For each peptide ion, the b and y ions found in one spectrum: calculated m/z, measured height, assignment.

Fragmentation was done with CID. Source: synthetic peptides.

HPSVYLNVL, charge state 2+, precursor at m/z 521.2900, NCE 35
231.170,0.020 <y2>
345.213,0.010 <y3>
406.208,0.080 <b7 2+>
421.219,0.010 <b4>
455.743,1.000 <b8 2+>
584.283,0.020 <b5>
697.367,0.030 <b6>
811.410,0.220 <b7>
910.478,0.100 <b8>

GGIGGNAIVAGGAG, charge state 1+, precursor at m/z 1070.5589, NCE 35
527.257,0.010 <b7>
544.309,0.050 <y7>
615.346,0.030 <y8>
640.341,0.090 <b8>
729.389,0.010 <y9>
739.410,0.260 <b9>
786.410,0.030 <y10>
810.447,0.340 <b10>
843.432,0.060 <y11>
867.468,0.190 <b11>
924.490,0.270 <b12>
956.516,0.040 <y12>
995.527,1.000 <b13>

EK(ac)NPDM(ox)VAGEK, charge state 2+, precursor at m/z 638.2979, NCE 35
276.155,0.060 <y2>
300.155,0.090 <b2>
313.643,0.050 <b5 2+>
333.177,0.130 <y3>
387.160,0.020 <b6 2+>
404.214,0.190 <y4>
414.198,0.090 <b3>
431.702,0.120 <y8 2+>
472.213,0.040 <b8 2+>
488.724,0.230 <y9 2+>
500.724,0.040 <b9 2+>
503.282,0.150 <y5>
511.251,0.040 <b4>
565.245,0.110 <b10 2+>
573.777,0.070 <y10 2+>
626.278,0.400 <b5>
650.318,0.050 <y6>
765.345,0.060 <y7>
773.313,0.070 <b6>
862.398,1.000 <y8>
872.382,0.020 <b7>
943.419,0.030 <b8>
976.440,0.490 <y9>
1000.440,0.060 <b9>
1129.483,0.030 <b10>
1146.546,0.010 <y10>

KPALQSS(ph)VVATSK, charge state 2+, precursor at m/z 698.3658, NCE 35
226.155,0.520 <b2>
234.145,0.200 <y2>
297.192,0.030 <b3>
313.187,0.050 <b6 2+>
335.193,0.200 <y3>
386.186,0.040 <y7 2+>
396.686,0.050 <b7 2+>
406.230,0.300 <y4>
410.276,0.150 <b4>
446.220,0.030 <b8 2+>
493.731,0.050 <y9 2+>
505.298,0.230 <y5>
531.273,0.010 <b10 2+>
538.335,0.170 <b5>
550.273,0.040 <y10 2+>
581.797,0.060 <b11 2+>
585.792,0.410 <y11 2+>
604.366,0.350 <y6>
625.367,0.070 <b6>
634.318,1.000 <y12 2+>
771.365,0.110 <y7>
792.365,0.030 <b7>
858.397,0.080 <y8>
891.434,0.140 <b8>
986.455,0.010 <y9>
990.502,0.260 <b9>
1061.539,0.110 <b10>
1099.539,0.260 <y10>
1162.587,0.070 <b11>
1170.577,0.810 <y11>
1249.619,0.110 <b12>
1267.629,0.080 <y12>

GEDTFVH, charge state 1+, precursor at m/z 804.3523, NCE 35
255.145,0.270 <y2>
302.098,0.070 <b3>
402.214,0.150 <y3>
403.146,0.040 <b4>
503.261,0.460 <y4>
550.214,0.310 <b5>
618.288,0.390 <y5>
649.283,1.000 <b6>

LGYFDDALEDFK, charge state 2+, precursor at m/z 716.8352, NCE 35
294.181,0.280 <y2>
334.176,0.210 <b3>
361.690,0.010 <y6 2+>
409.208,0.300 <y3>
419.203,0.020 <y7 2+>
476.717,0.030 <y8 2+>
481.245,0.140 <b4>
538.251,0.400 <y4>
550.251,0.070 <y9 2+>
596.271,0.220 <b5>
631.782,0.780 <y10 2+>
651.335,0.340 <y5>
660.293,0.180 <y11 2+>
722.372,0.100 <y6>
782.336,0.110 <b7>
837.399,0.440 <y7>
895.420,0.160 <b8>
952.426,1.000 <y8>
1024.462,0.140 <b9>
1099.494,0.910 <y9>
1139.489,0.360 <b10>
1262.558,0.130 <y10>
1286.558,0.110 <b11>
1319.579,0.170 <y11>